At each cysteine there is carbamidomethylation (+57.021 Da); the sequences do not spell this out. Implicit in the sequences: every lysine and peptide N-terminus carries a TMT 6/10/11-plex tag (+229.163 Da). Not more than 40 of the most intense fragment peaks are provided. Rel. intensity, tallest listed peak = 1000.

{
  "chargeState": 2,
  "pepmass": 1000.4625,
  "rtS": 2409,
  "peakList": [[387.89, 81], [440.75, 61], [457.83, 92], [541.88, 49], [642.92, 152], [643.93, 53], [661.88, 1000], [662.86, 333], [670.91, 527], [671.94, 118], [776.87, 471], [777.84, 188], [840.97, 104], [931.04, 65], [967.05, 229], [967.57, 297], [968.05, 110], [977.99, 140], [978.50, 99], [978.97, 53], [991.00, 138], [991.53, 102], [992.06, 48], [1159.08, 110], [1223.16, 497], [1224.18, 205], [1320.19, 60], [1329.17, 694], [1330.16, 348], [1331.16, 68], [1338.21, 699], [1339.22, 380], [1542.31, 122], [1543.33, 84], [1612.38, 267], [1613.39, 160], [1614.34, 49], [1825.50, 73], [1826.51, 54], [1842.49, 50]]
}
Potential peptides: {"GTPGEP[Oxidation]GPP[Oxidation]GDDGFPGER": 0.35, "something else": 0.65}
Ion assignments: 457.83 -> y4, 661.88 -> y6, 776.87 -> y7, 1159.08 -> y11, 1329.17 -> y13, 1612.38 -> y16, 387.89 -> b2, 541.88 -> b4, 670.91 -> b5, 840.97 -> b7, 1223.16 -> b11, 1338.21 -> b12, 1542.31 -> b14, 1825.50 -> b17, 440.75 -> y4-NH3, 931.04 -> y9-H2O, 1320.19 -> b12-H2O, 642.92 -> a5, 991.00 -> p-H2O++, 662.86 -> y6 M+1, 671.94 -> b5 M+1, 777.84 -> y7 M+1, 1224.18 -> b11 M+1, 1330.16 -> y13 M+1, 1339.22 -> b12 M+1, 1543.33 -> b14 M+1, 1613.39 -> y16 M+1, 1826.51 -> b17 M+1

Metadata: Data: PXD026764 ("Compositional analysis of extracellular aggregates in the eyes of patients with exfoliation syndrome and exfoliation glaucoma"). In terms of species, the sample is from Homo sapiens. Protease used: trypsin. Data were collected with CID fragmentation on Orbitrap Fusion. Fragment tolerance: 0.5 m/z.